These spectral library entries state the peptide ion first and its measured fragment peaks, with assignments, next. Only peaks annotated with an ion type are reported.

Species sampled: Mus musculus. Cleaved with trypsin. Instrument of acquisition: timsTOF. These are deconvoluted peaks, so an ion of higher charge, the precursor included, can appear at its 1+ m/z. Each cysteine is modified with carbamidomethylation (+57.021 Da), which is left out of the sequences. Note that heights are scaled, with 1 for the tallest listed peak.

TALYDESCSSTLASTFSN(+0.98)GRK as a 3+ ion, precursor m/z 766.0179
- <p m="173.092" h="1.00"/> <b2>
- <p m="185.128" h="0.04"/> <int(AL)>
- <p m="187.144" h="0.04"/> <int(TL-CO)>
- <p m="215.138" h="0.04"/> <int(TL)>
- <p m="217.081" h="0.05"/> <int(ES)>
- <p m="245.076" h="0.10"/> <int(DE)>
- <p m="248.070" h="0.06"/> <int(SC)>
- <p m="249.159" h="0.29"/> <int(LY-CO)>
- <p m="277.154" h="0.09"/> <int(LY)>
- <p m="279.098" h="0.10"/> <int(YD)>
- <p m="286.176" h="0.48"/> <b3>
- <p m="332.108" h="0.06"/> <int(DES)>
- <p m="360.235" h="0.66"/> <y3>
- <p m="392.181" h="0.10"/> <int(LYD)>
- <p m="408.139" h="0.06"/> <int(YDE)>
- <p m="457.250" h="0.03"/> <y4-H2O>
- <p m="475.262" h="0.24"/> <y4>
- <p m="495.172" h="0.04"/> <int(YDES)>
- <p m="562.295" h="0.29"/> <y5>
- <p m="693.315" h="0.03"/> <b6>
- <p m="709.360" h="0.25"/> <y6>
- <p m="793.380" h="0.06"/> <y7-NH3>
- <p m="810.409" h="0.25"/> <y7>
- <p m="857.893" h="0.05"/> <y16-H2O²⁺>
- <p m="897.442" h="0.62"/> <y8>
- <p m="950.472" h="0.05"/> <y9-H2O>
- <p m="951.461" h="0.03"/> <y9-NH3>
- <p m="968.479" h="0.73"/> <y9>
- <p m="1081.564" h="0.23"/> <y10>
- <p m="1182.613" h="0.17"/> <y11>
- <p m="1269.644" h="0.24"/> <y12>
- <p m="1356.675" h="0.31"/> <y13>
- <p m="1516.709" h="0.18"/> <y14>
- <p m="1603.735" h="0.42"/> <y15>
- <p m="1732.778" h="0.28"/> <y16>
- <p m="1829.784" h="0.08"/> <y17-H2O>
- <p m="1847.803" h="0.66"/> <y17>
- <p m="1992.859" h="0.09"/> <y18-H2O>
- <p m="2010.867" h="0.63"/> <y18>
- <p m="2123.955" h="0.22"/> <y19>
P(correct): 0.99

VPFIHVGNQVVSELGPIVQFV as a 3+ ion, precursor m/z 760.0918
- <p m="169.134" h="0.07"/> <a2>
- <p m="197.129" h="0.11"/> <b2>
- <p m="265.155" h="0.71"/> <y2>
- <p m="268.166" h="0.24"/> <int(LGP)>
- <p m="310.213" h="0.12"/> <int(PIV)>
- <p m="344.196" h="0.08"/> <b3>
- <p m="367.235" h="0.11"/> <int(GPIV)>
- <p m="375.204" h="0.83"/> <y3-H2O>
- <p m="393.214" h="0.10"/> <y3>
- <p m="438.273" h="0.11"/> <int(PIVQ)>
- <p m="492.287" h="0.04"/> <y4>
- <p m="594.339" h="0.11"/> <b5>
- <p m="639.352" h="0.04"/> <b12²⁺>
- <p m="693.408" h="0.11"/> <b6>
- <p m="788.922" h="0.12"/> <b15²⁺>
- <p m="789.430" h="0.14"/> <b15²⁺+i>
- <p m="864.465" h="0.04"/> <b8>
- <p m="992.535" h="1.00"/> <b9>
- <p m="1063.606" h="0.16"/> <a10>
- <p m="1091.605" h="0.69"/> <b10>
- <p m="1190.672" h="0.28"/> <b11>
- <p m="1259.692" h="0.09"/> <b12-H2O>
- <p m="1388.738" h="0.11"/> <b13-H2O>
- <p m="1406.744" h="0.29"/> <b13>
- <p m="1519.840" h="0.17"/> <b14>
- <p m="1576.858" h="0.27"/> <b15>
P(correct): 0.99

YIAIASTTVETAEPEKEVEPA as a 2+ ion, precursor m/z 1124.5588
- <p m="157.133" h="0.04"/> <int(IA-CO)>
- <p m="159.076" h="0.02"/> <int(AS)>
- <p m="185.128" h="0.05"/> <int(IA)>
- <p m="187.108" h="1.00"/> <y2>
- <p m="201.123" h="0.04"/> <int(TV)>
- <p m="209.092" h="0.19"/> <int(EP-H2O)>
- <p m="227.102" h="0.05"/> <int(EP)>
- <p m="229.120" h="0.04"/> <int(VE)>
- <p m="240.133" h="0.03"/> <int(EK-H2O)>
- <p m="249.160" h="0.26"/> <a2>
- <p m="256.165" h="0.06"/> <int(AIA)>
- <p m="258.145" h="0.04"/> <int(EK)>
- <p m="277.154" h="0.35"/> <b2>
- <p m="298.139" h="0.10"/> <y3-H2O>
- <p m="316.151" h="0.05"/> <y3>
- <p m="348.191" h="0.61"/> <b3>
- <p m="355.198" h="0.11"/> <int(PEK)>
- <p m="369.250" h="0.03"/> <int(IAIA)>
- <p m="433.280" h="0.10"/> <a4>
- <p m="461.278" h="0.07"/> <b4>
- <p m="484.242" h="0.09"/> <int(EPEK)>
- <p m="486.256" h="0.05"/> <int(EKEV)>
- <p m="504.319" h="0.03"/> <a5>
- <p m="532.312" h="0.04"/> <b5>
- <p m="583.310" h="0.09"/> <int(PEKEV)>
- <p m="672.347" h="0.05"/> <y6>
- <p m="702.375" h="0.04"/> <b7-H2O>
- <p m="712.351" h="0.51"/> <int(PEKEVE)>
- <p m="803.423" h="0.02"/> <b8-H2O>
- <p m="898.451" h="0.21"/> <y8>
- <p m="902.497" h="0.02"/> <b9-H2O>
- <p m="1009.482" h="0.03"/> <y9-H2O>
- <p m="1027.489" h="0.05"/> <y9>
- <p m="1071.537" h="0.03"/> <b20-NH3²⁺>
- <p m="1098.527" h="0.06"/> <y10>
- <p m="1199.585" h="0.05"/> <y11>
- <p m="1328.612" h="0.08"/> <y12>
- <p m="1350.672" h="0.03"/> <b13>
- <p m="1427.694" h="0.06"/> <y13>
- <p m="1528.735" h="0.05"/> <y14>
- <p m="1629.776" h="0.04"/> <y15>
- <p m="1716.823" h="0.15"/> <y16>
- <p m="1787.853" h="0.11"/> <y17>
- <p m="1833.910" h="0.07"/> <b17>
- <p m="1932.990" h="0.17"/> <b18>
- <p m="2062.037" h="0.24"/> <b19>
P(correct): 0.90